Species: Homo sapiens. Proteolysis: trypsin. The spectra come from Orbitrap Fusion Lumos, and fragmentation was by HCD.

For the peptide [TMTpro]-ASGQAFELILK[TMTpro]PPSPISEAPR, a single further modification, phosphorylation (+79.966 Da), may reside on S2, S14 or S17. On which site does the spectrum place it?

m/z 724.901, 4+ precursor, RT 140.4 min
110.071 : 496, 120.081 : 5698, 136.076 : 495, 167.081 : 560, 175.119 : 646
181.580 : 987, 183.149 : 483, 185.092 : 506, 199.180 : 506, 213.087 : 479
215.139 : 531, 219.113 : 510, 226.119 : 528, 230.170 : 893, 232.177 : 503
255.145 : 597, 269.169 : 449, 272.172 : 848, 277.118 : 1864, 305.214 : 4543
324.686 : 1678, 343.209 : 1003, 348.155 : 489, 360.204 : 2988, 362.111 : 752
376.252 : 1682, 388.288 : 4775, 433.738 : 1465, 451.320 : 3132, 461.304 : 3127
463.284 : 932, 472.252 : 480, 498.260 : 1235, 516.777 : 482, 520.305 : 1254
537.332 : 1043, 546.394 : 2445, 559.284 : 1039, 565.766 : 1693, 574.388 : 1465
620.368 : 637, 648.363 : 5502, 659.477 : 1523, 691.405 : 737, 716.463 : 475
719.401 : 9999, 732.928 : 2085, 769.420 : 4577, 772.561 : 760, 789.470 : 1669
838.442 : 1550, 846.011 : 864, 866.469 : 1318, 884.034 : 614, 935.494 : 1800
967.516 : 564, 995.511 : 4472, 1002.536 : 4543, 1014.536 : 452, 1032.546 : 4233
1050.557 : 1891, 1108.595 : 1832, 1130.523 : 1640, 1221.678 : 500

The signal assigned to y5 at 559.284 and y7 at 769.420 is compatible with S14 and not with S17. The fragment evidence, b4 at 648.363, b5 at 719.401 and b7 at 995.511, agrees with S14 but not with S2. [TMTpro]-ASGQAFELILK[TMTpro]PPS[Phospho]PISEAPR, with S14 as the site.

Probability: 0.99
Ions assigned: 175.12: y1, 272.17: y2, 343.21: y3, 472.25: y4, 559.28: y5, 769.42: y7, 1130.52: y10, 565.77: y10^2+, 376.25: b1, 463.28: b2, 520.31: b3, 648.36: b4, 719.40: b5, 866.47: b6, 995.51: b7, 1108.60: b8, 1221.68: b9, 884.03: b11^2+, 255.15: y2-NH3, 838.44: y8-H3PO4, 935.49: y9-H3PO4, 1032.55: y10-H3PO4, 516.78: y10-H3PO4^2+, 732.93: y11-H3PO4^2+, 789.47: y12-H3PO4^2+, 846.01: y13-H3PO4^2+, 620.37: a4, 691.41: a5, 967.52: a7, 219.11: internal-AF, 277.12: internal-FE, 348.16: internal-AFE, 362.11: internal-PPS[Phospho], 498.26: internal-PISEA, 546.39: internal-LK[TMTpro], 659.48: internal-ILK[TMTpro], 772.56: internal-LILK[TMTpro], 120.08: immonium F, 305.21: whole tag